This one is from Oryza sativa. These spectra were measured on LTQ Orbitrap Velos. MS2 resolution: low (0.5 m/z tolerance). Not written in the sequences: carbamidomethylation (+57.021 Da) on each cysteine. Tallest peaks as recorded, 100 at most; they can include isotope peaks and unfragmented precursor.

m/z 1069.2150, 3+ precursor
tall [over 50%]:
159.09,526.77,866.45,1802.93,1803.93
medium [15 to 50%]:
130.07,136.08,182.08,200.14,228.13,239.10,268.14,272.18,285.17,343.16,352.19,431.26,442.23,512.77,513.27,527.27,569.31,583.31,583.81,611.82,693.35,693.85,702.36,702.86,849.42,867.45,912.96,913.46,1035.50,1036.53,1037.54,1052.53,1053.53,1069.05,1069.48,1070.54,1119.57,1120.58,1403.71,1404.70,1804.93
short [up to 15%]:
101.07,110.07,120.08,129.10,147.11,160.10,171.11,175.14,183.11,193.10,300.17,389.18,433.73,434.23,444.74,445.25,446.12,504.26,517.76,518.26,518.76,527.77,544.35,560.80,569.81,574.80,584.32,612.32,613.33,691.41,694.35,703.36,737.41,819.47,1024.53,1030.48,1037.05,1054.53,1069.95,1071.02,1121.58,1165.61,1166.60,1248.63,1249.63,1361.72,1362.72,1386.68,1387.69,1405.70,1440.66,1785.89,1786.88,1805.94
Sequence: unknown